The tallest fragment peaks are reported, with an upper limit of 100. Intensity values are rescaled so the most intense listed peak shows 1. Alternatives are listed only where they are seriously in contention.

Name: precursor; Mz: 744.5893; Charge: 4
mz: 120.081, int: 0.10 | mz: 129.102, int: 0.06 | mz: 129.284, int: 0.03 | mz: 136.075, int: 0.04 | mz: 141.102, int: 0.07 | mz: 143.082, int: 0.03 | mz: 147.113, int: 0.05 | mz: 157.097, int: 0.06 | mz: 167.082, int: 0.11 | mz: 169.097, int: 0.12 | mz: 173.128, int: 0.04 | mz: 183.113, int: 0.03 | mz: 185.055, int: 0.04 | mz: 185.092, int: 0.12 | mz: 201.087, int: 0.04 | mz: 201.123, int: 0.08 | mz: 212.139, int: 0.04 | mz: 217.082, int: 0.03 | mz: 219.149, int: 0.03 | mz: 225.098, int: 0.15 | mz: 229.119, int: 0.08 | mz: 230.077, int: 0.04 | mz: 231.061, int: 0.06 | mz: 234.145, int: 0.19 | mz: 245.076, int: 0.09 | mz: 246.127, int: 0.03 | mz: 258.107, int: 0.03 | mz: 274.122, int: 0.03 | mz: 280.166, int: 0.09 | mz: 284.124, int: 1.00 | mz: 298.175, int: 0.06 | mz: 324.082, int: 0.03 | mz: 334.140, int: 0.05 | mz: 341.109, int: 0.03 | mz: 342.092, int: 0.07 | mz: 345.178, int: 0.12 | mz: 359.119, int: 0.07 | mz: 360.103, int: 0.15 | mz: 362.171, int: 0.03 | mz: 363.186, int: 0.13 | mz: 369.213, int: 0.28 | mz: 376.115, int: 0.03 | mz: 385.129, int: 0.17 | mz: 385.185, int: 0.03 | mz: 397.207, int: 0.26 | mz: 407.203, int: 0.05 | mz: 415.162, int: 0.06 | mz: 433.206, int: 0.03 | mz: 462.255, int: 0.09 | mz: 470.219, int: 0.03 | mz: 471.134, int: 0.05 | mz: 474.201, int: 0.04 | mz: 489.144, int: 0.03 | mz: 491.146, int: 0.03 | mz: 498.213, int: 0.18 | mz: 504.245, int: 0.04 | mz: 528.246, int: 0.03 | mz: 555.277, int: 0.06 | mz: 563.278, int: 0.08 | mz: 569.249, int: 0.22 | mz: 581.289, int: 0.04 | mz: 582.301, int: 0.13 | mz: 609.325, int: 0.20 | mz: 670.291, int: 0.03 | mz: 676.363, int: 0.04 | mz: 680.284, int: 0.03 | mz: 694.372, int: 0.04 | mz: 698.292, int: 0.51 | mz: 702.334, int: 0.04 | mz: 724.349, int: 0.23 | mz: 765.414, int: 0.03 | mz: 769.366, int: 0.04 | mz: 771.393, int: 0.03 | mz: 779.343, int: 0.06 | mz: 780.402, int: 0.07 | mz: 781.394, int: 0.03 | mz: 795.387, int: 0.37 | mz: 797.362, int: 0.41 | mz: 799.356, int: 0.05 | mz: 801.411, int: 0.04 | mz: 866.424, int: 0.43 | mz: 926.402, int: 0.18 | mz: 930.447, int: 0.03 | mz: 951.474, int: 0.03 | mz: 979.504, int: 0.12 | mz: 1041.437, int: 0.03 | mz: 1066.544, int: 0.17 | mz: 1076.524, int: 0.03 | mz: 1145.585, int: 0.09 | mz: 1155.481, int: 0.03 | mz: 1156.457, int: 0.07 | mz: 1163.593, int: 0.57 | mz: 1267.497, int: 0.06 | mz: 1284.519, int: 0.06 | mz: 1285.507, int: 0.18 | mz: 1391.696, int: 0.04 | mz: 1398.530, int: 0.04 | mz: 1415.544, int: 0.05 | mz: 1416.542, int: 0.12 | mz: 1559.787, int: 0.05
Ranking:
#1 SHC[+57.0215]IAEVEN[+0.9840]DEMPADLPSLAADFVESK 0.98
Mods: carbamidomethylation on C3 and deamidation on N9 | Formula: C126H195N31O48S2 | Precursor error: +2.3 ppm | From protein: Albumin (ALB, P02768) | Organism: Homo sapiens | Neutral mass: 2974.328 Da | Stretches of unproven order: S1-H2, P13-A14, D15-L16
Identified fragments:
| m/z | ion |
|---|---|
| 147.11 | y1 |
| 234.15 | y2 |
| 363.19 | y3 |
| 462.26 | y4 |
| 609.33 | y5 |
| 724.35 | y6 |
| 795.39 | y7 |
| 866.42 | y8 |
| 979.50 | y9 |
| 1066.54 | y10 |
| 1163.59 | y11 |
| 582.30 | y11 2+ |
| 1391.70 | y13 |
| 1559.79 | y15 |
| 780.40 | y15 2+ |
| 225.10 | b2 |
| 385.13 | b3 |
| 498.21 | b4 |
| 569.25 | b5 |
| 698.29 | b6 |
| 797.36 | b7 |
| 926.40 | b8 |
| 1041.44 | b9 |
| 1156.46 | b10 |
| 1285.51 | b11 |
| 1416.54 | b12 |
| 129.10 | y1-H2O |
| 345.18 | y3-H2O |
| 1145.59 | y11-H2O |
| 771.39 | y15-H2O 2+ |
| 680.28 | b6-H2O |
| 779.34 | b7-H2O |
| 1267.50 | b11-H2O |
| 1398.53 | b12-H2O |
| 470.22 | a4 |
| 769.37 | a7 |
| 141.10 | int PA-CO |
| 143.08 | int AA |
| 157.10 | int PS-CO |
| 167.08 | int PS-H2O |
| 169.10 | int PA |
| 173.13 | int SL-CO |
| 183.11 | int SL-H2O |
| 185.09 | int PS |
| 201.09 | int AE |
| 201.12 | int SL |
| 217.08 | int ES |
| 229.12 | int EV |
| 231.06 | int N[+0.9840]D |
| 245.08 | int EN[+0.9840] |
| 246.13 | int C[+57.0215]I-CO |
| 258.11 | int AAD |
| 274.12 | int C[+57.0215]I |
| 280.17 | int LPS-H2O |
| 284.12 | int PAD |
| 298.18 | int LPS |
| 334.14 | int ADF |
| 342.09 | int EN[+0.9840]D-H2O |
| 360.10 | int EN[+0.9840]D |
| 362.17 | int DFV |
| 369.21 | int PSLA |
| 376.12 | int DEM |
| 397.21 | int PADL |
| 415.16 | int MPAD |
| 433.21 | int ADFV |
| 474.20 | int C[+57.0215]IAE |
| 489.14 | int EN[+0.9840]DE |
| 491.15 | int N[+0.9840]DEM |
| 555.28 | int PSLAAD |
| 581.29 | int PADLPS |
| 120.08 | imm. F |

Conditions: This one is from Homo sapiens. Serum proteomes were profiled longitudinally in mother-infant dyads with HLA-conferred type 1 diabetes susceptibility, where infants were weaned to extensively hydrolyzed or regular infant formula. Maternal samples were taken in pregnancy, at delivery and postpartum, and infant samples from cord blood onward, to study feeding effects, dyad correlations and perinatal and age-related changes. Recorded for this sample: material: cord blood serum; clinical group: HLA-conferred type 1 diabetes risk; time: birth. Proteins were digested with trypsin. Data were collected with HCD fragmentation on Q Exactive HF.